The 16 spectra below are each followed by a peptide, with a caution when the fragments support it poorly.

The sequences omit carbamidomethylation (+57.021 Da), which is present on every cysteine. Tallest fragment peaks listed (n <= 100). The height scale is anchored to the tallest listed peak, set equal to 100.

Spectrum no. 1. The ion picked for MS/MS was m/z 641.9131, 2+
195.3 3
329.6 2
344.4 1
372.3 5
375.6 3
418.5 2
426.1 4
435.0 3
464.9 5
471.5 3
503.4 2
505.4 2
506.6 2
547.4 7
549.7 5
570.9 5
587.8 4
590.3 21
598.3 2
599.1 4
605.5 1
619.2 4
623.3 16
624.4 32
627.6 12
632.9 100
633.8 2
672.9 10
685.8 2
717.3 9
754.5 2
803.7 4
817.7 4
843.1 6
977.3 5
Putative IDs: unknown

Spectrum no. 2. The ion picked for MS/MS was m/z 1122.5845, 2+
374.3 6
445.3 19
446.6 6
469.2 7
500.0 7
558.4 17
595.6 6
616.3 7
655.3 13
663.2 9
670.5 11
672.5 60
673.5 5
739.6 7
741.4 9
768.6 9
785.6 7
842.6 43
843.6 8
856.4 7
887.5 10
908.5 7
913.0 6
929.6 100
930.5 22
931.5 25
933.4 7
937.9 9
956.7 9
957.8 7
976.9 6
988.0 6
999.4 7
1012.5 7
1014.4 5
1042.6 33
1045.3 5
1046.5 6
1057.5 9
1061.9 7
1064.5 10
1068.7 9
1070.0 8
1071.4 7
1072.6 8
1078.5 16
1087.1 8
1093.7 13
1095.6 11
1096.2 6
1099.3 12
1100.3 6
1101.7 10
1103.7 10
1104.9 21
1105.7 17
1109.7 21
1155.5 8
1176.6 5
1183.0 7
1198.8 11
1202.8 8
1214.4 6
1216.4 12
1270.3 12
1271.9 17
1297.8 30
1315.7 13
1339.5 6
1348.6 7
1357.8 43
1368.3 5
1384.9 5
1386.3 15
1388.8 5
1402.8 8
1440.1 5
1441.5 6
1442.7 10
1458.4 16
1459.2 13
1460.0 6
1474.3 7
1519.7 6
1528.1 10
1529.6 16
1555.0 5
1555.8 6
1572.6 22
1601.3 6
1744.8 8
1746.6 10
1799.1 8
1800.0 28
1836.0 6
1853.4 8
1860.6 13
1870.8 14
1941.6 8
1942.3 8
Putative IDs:
#1 VVADDGSAATSDIISGINLAAQR - confident
Modified residues: none; Mass error: +6.7 ppm; Explained intensity: 38%; From protein: Peptidase S8/S53 domain-containing protein (M408DRAFT_16108, A0A0C3BCK6); Residues the ladder does not order: V1-A3, D4-T10, S11-I13, A21-R23
Labelled peaks: y3 (374.3); y4 (445.3); y5 (558.4); a7 (616.3); y13-H2O++ (670.5); y6 (672.5); y6 iso1 (673.5); y7-NH3 or b9-H2O (768.6); y7 (785.6); y8 (842.6); y8 iso1 (843.6); b10 (887.5); y9 (929.6); y9 iso1 (930.5); y20++ (988.0); y10 (1042.6); b12-H2O (1071.4); b14 (1315.7); y13 (1357.8); b15-H2O (1384.9); b15 (1402.8); b19 (1800.0)

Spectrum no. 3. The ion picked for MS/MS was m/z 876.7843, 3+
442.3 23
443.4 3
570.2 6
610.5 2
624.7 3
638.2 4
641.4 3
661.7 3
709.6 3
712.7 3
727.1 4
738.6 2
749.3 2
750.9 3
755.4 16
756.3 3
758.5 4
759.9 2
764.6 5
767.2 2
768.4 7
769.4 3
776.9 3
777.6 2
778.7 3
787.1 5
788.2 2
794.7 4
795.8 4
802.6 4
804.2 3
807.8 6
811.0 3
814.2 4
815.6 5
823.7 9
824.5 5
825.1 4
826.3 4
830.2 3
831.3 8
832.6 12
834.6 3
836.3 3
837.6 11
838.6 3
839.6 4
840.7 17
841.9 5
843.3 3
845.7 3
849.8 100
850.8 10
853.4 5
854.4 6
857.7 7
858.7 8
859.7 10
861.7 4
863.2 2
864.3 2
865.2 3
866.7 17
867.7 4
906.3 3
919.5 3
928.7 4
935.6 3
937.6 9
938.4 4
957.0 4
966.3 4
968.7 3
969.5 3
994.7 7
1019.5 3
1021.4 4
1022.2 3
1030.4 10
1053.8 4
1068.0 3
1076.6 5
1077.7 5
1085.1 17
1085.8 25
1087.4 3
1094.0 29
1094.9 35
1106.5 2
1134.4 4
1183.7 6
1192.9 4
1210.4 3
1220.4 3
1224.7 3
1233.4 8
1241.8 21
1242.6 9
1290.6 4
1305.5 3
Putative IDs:
#1 KM[Oxidation]TEGQNTLSIAGANQNVNAQPVVK - confident
Modified residues: oxidation on M2; Mass error: -1.0 ppm; Explained intensity: 24%; From protein: Heparinase II/III-like C-terminal domain-containing protein (M408DRAFT_325905, A0A0C2X923); Residues the ladder does not order: K1-L9, I11-A12, G13-Q16, N19-A20, P22-K25
Labelled peaks: y4 (442.3); y4 iso1 (443.4); y7 (755.4); y7 iso1 (756.3); b16++ (831.3); y8-NH3 (837.6); y8-NH3 iso1 (838.6); y8 (854.4); b18++ (937.6); b9 (1019.5); b20++ (1030.4); b21-H2O++ (1085.1); b21++ (1094.0); b10 (1106.5); b24++ or y24-H2O++ (1241.8); b12 (1290.6)

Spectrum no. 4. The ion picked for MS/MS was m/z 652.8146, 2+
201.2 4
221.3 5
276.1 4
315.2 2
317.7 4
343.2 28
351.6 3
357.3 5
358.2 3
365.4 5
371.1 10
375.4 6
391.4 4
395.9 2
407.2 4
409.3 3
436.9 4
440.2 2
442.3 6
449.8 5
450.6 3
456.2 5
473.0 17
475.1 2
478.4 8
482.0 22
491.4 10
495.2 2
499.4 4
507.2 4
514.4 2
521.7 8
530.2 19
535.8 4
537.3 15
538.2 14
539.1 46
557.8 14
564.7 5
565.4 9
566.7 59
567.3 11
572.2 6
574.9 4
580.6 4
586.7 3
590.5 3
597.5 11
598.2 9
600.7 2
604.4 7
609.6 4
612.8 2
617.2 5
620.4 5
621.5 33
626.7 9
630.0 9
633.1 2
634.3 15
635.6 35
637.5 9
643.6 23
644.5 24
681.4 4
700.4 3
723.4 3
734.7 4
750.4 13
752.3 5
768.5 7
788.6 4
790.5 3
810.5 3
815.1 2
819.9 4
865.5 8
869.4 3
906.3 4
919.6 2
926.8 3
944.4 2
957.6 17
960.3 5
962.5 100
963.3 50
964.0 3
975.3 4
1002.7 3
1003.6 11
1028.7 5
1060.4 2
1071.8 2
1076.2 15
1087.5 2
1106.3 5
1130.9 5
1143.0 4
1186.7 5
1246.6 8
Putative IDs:
#1 DLNPDVNSFQR - fairly confident
Modified residues: none; Mass error: -0.8 ppm; Explained intensity: 38%; From protein: V-type proton ATPase subunit a (M408DRAFT_327857, A0A0C3BFK5); Residues the ladder does not order: D1-L2, V6-N7, S8-R11
Labelled peaks: a3 (315.2); b3 (343.2); b4 (440.2); y8-H2O++ (473.0); y8++ (482.0); y4 (537.3); y9++ (539.1); y5-NH3 (634.3); parent-H2O++ (643.6); y6 (750.4); b7 (768.5); y7 (865.5); y8-H2O (944.4); y8 (962.5); y8 iso1 (963.3)

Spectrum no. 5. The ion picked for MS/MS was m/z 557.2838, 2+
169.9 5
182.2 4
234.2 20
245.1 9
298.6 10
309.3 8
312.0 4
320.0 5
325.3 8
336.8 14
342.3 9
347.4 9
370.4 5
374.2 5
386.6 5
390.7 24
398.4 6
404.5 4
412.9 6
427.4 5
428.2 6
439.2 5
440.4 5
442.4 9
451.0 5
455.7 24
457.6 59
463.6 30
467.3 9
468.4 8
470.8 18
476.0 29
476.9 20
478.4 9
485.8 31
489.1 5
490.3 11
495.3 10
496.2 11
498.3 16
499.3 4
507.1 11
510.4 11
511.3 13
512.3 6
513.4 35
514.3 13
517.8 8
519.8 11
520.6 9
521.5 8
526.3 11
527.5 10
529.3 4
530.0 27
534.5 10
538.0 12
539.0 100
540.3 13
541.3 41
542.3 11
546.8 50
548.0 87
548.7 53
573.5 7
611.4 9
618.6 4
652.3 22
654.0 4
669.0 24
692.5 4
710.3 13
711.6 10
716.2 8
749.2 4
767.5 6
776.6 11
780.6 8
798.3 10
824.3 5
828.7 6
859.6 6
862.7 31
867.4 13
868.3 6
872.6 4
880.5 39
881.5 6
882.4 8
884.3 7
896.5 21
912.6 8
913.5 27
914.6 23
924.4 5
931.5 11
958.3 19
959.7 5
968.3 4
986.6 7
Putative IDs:
#1 SIDEQHGISK - fairly confident
Modified residues: none; Mass error: +6.1 ppm; Explained intensity: 23%; From protein: RRM domain-containing protein (M408DRAFT_17535, A0A0C3AZM0); Residues the ladder does not order: S1-I2, E4-Q5, S9-K10
Labelled peaks: y2 (234.2); y3 (347.4); y8++ (457.6); y5 (541.3); y5 iso1 (542.3); parent-H2O++ (548.0); b6 (710.3); b7 (767.5); y7 (798.3); b8 (880.5); b8 iso1 (881.5); y8 (913.5)

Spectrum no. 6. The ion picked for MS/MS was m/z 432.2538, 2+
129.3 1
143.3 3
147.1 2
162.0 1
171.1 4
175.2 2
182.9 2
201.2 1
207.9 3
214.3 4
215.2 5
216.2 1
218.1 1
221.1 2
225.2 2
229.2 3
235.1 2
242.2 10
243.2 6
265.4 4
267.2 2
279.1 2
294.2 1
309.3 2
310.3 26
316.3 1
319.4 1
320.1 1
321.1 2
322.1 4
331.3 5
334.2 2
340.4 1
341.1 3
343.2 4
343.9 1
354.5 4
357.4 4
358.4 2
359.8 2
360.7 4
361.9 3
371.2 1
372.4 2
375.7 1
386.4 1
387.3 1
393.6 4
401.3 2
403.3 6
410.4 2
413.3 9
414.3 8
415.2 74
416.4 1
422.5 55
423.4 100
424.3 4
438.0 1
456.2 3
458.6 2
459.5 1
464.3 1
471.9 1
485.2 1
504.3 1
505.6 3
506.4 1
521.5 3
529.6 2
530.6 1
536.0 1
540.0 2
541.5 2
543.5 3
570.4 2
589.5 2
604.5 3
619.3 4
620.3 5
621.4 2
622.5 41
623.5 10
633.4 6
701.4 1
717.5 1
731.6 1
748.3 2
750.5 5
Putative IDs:
#1 LQTQVFK - leaning
Labelled peaks: a2 (214.3); b2-NH3 (225.2); b2 (242.2); b3 (343.2); parent-H2O++ (423.4); y4 (521.5); y5-H2O (604.5); y5 (622.5); y5 iso1 (623.5); y6 (750.5)

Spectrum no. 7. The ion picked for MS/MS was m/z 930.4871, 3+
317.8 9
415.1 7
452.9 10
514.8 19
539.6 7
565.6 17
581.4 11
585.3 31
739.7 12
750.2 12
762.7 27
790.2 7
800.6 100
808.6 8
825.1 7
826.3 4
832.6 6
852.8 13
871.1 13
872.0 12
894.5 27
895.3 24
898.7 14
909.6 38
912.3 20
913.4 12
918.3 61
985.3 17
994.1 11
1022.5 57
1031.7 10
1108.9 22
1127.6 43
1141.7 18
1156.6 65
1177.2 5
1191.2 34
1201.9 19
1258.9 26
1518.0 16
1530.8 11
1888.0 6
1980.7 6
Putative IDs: not identified

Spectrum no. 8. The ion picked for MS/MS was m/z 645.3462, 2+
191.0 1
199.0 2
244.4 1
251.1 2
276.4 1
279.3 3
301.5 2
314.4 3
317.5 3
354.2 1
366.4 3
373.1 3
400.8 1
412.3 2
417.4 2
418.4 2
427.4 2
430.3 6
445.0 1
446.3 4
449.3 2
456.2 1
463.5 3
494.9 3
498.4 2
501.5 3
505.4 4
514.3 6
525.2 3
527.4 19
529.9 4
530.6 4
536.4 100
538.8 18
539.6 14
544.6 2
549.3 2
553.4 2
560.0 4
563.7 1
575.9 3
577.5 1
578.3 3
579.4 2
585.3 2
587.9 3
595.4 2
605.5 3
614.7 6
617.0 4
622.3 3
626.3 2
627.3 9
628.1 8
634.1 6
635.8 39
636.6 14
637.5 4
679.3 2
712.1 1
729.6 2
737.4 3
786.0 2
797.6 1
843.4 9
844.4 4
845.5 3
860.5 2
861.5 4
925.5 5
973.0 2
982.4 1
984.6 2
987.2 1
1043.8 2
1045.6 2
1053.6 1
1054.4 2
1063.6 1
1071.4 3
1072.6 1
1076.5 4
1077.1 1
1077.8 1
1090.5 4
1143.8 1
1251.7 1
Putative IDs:
#1 SMPTSGAIDLVAK - leaning
Labelled peaks: b4 (417.4); y4 (430.3); y5-H2O or y11-H2O++ (527.4); y11++ (536.4); y7 (729.6); b9-NH3 (843.4); b9-NH3 iso1 (844.4)

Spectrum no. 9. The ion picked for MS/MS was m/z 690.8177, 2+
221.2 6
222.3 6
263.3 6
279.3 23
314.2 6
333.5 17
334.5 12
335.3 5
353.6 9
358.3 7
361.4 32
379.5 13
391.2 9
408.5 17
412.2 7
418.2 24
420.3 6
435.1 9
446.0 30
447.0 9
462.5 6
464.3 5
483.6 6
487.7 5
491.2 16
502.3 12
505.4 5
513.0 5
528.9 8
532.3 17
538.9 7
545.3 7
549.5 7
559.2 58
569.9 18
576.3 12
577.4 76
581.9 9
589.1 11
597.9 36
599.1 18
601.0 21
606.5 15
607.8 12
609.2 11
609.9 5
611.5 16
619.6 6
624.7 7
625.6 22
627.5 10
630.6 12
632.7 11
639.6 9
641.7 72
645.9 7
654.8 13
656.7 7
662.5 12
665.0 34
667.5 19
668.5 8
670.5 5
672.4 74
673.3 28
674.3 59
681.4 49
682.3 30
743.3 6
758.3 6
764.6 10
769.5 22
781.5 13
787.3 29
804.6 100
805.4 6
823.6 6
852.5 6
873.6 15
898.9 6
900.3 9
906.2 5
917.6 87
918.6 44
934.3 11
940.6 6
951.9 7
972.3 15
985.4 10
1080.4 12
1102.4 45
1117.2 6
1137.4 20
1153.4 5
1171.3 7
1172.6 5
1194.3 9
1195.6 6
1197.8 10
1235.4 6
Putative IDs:
#1 GEGGYLLNSEGER - leaning
Labelled peaks: y3 (361.4); b5 (464.3); a6 (549.5); y5 or b6 (577.4); y11++ (597.9); y12++ or a7 (662.5); b7-H2O (672.4); b7-H2O iso1 (673.3); parent-H2O++ (681.4); y7 (804.6); y7 iso1 (805.4); b9-H2O (873.6); y8 (917.6); y8 iso1 (918.6)

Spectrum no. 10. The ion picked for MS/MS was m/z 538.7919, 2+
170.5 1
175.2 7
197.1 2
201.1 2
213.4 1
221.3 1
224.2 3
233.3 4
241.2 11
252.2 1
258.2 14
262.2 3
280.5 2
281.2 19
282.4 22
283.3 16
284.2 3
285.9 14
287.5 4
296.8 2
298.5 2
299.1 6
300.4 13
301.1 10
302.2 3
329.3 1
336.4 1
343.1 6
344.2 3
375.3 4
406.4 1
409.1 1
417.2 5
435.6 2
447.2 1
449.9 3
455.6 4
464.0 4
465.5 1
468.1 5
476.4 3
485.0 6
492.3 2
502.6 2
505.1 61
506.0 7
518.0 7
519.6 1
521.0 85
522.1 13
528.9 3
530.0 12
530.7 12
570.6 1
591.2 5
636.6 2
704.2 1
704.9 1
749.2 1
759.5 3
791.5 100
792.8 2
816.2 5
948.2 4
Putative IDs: unassigned

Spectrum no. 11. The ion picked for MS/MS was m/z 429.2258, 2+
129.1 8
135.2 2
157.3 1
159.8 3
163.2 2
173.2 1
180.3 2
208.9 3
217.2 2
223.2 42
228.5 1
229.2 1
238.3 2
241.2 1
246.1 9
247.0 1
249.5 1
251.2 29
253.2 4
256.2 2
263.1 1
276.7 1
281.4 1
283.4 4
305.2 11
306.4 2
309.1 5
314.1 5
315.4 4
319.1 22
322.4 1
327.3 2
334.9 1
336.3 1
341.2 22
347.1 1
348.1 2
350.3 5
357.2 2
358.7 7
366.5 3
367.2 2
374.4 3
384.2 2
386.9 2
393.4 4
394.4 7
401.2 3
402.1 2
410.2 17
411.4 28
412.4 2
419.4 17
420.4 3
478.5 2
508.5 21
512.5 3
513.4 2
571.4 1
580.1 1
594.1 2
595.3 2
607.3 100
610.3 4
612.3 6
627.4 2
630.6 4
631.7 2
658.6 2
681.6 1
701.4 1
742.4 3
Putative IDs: no peptide assigned

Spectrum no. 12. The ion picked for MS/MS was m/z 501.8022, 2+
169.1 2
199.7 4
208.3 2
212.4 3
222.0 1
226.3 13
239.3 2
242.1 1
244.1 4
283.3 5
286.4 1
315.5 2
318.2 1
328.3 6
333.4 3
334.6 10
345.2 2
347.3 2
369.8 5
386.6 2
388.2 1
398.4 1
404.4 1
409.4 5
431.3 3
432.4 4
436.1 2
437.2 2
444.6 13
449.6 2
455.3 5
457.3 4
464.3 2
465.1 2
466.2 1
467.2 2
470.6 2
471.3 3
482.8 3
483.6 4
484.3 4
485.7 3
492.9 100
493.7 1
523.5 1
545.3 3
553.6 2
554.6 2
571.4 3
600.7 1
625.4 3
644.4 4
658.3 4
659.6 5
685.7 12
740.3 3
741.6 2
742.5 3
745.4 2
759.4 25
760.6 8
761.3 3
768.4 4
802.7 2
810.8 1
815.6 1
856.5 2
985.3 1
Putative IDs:
#1 DKTIIVWK - fairly confident
Modified residues: none; Mass error: -1.1 ppm; Explained intensity: 51%; From protein: Guanine nucleotide-binding protein subunit beta-like protein (M408DRAFT_331939, A0A0C3AHS6); Residues the ladder does not order: W7-K8
Labelled peaks: b2-H2O (226.3); b2 (244.1); y2 (333.4); y3 (432.4); y7++ (444.6); parent-H2O++ (492.9); y4 (545.3); b5 (571.4); y5 (658.3); y6 (759.4)

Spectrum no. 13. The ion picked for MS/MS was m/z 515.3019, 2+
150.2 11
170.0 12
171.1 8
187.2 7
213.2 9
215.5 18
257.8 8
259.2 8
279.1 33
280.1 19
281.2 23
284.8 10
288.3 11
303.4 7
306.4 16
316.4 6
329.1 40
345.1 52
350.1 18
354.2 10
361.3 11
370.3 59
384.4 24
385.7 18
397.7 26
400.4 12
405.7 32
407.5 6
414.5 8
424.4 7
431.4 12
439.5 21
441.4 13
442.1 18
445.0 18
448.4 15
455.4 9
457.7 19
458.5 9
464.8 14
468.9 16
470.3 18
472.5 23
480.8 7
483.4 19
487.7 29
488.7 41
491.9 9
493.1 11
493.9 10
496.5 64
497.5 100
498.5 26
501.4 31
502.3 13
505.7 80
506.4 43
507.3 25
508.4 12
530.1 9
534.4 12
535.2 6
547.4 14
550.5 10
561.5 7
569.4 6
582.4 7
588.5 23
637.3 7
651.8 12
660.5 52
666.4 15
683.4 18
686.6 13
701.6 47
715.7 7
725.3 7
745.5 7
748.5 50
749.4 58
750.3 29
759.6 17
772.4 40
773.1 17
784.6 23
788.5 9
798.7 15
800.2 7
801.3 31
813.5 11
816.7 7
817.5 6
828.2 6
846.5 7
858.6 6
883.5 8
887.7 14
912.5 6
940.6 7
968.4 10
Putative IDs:
#1 AAAGVLVSDVK - fairly confident
Modified residues: none; Mass error: +2.6 ppm; Explained intensity: 15%; From protein: ABC transporter domain-containing protein (M408DRAFT_71362, A0A0C3AS51); Residues the ladder does not order: none
Labelled peaks: y3 (361.3); b5 (370.3); y4 (448.4); b6 (483.4); parent-H2O++ (506.4); y5 (547.4); b7 (582.4); y6 (660.5); y7 (759.6); b9 (784.6); y8 (816.7); b10 (883.5); y9 (887.7); y10-H2O (940.6)

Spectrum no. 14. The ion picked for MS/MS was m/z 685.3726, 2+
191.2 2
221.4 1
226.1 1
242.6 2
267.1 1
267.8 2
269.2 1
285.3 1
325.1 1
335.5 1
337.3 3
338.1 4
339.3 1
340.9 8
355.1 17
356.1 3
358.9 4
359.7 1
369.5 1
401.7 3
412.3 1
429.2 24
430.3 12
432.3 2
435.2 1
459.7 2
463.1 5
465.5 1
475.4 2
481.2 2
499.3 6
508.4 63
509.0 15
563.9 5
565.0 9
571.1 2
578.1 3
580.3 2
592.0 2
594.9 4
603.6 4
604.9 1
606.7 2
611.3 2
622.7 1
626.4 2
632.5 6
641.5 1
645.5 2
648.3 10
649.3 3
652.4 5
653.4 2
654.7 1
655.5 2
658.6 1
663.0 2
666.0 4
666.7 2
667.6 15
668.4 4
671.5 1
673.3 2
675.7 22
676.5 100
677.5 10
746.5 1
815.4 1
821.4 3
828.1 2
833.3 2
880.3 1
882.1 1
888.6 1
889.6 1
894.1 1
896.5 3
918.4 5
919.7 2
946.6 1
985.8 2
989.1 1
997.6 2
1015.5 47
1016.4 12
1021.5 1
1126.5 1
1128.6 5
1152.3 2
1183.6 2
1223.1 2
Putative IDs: no peptide assigned

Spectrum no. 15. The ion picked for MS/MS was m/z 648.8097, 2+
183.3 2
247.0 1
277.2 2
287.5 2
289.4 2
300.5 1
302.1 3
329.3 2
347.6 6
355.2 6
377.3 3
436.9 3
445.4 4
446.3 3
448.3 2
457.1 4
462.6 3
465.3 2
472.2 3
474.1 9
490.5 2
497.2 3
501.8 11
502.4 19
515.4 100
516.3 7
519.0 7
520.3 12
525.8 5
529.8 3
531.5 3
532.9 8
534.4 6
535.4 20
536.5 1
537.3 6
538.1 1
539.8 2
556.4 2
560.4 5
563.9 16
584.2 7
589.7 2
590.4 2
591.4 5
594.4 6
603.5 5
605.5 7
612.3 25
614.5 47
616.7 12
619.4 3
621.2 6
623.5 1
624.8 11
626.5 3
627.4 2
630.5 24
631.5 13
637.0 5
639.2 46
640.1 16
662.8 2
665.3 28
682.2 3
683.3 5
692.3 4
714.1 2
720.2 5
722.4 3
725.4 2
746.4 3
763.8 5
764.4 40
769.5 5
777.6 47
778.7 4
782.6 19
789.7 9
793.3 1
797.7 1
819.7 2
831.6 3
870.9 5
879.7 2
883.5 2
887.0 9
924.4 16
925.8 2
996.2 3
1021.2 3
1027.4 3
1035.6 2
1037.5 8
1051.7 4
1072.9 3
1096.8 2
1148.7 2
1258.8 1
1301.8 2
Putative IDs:
#1 EAGDFYVPAEAK - fairly confident
Modified residues: none; Mass error: +1.1 ppm; Explained intensity: 43%; From protein: Ribosomal protein L30 ferredoxin-like fold domain-containing protein (M408DRAFT_132083, A0A0C3BBA5); Residues the ladder does not order: E1-D4, P8-K12
Labelled peaks: b4-H2O (355.2); b5-H2O (502.4); y5 (515.4); y5 iso1 (516.3); b5 (520.3); y6 (614.5); b6-H2O (665.3); b6 (683.3); b7-H2O (764.4); y7 (777.6); y7 iso1 (778.7); b7 (782.6); y8 (924.4)

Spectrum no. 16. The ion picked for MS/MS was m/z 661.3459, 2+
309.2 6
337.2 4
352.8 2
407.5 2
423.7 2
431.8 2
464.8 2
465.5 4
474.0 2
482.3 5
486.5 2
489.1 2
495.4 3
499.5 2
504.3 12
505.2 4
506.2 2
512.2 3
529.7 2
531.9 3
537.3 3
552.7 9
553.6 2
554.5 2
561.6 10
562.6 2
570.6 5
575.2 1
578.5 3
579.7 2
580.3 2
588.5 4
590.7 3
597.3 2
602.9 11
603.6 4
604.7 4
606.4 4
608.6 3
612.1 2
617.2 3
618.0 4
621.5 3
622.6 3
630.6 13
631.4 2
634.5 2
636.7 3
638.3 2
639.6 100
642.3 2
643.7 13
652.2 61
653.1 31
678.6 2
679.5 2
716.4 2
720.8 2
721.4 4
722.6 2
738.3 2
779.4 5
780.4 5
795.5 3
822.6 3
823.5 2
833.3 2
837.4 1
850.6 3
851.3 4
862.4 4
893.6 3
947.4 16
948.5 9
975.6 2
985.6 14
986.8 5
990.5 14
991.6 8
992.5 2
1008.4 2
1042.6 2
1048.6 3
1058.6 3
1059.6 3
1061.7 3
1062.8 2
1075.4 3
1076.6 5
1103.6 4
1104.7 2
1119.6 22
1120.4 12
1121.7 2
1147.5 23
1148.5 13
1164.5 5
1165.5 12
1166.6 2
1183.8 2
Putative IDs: not identified

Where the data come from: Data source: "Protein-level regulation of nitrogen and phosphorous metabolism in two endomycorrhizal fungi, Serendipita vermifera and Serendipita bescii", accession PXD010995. Sample origin: Serendipita vermifera MAFF 305830. Protease for the digest: trypsin. Fragment tolerance: 0.5 m/z.